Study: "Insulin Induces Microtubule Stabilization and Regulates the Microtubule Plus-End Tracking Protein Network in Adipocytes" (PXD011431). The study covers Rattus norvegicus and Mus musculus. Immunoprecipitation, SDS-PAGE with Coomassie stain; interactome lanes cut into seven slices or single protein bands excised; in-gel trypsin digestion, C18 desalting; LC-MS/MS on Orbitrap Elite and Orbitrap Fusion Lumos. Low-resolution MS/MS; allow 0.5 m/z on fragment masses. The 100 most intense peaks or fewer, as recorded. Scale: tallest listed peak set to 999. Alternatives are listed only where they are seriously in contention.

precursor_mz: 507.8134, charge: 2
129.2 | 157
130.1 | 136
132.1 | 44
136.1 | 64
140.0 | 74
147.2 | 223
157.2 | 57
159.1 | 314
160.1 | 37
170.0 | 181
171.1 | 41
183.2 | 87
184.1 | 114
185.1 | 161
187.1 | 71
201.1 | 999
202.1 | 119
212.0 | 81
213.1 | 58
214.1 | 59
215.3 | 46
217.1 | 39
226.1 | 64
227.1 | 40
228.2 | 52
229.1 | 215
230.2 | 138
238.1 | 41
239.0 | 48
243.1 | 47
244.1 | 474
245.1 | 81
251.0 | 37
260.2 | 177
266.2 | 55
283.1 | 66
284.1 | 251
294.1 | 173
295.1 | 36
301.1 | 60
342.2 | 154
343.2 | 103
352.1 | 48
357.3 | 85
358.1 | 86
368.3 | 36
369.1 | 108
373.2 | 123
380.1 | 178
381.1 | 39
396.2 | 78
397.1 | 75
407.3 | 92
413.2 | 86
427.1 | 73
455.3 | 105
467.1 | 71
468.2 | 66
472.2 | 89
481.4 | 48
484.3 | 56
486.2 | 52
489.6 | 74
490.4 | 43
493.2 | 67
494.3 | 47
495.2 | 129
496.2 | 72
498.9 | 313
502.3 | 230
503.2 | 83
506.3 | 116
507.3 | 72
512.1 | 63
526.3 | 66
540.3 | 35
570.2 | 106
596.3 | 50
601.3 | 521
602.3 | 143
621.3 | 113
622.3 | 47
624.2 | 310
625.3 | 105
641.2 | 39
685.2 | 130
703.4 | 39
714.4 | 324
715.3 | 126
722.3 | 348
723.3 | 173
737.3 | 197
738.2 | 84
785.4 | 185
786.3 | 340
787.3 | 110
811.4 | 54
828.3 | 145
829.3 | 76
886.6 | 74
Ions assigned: y1 +K = 147.2; y2 +I = 260.2; y3 +I = 373.2; y6 +LEK[Acetyl] = 785.4; y7 +T = 886.6; b4 = 472.2; y2-17 = 243.1; y4-17 = 526.3; b2-18 = 212.0; b4-17 = 455.3; b5-18 = 624.2; b6-18 = 737.3; parent-18(2+) = 498.9; b6-18 isotope = 738.2
Hits:
  QTLEK[Acetyl]IIK | 99%
Modifications: acetylation on K5; Molecular formula: C46H83N11O14; Error: +0.1 ppm; Share of listed intensity explained: 17%; Observed mass: 1013.612 Da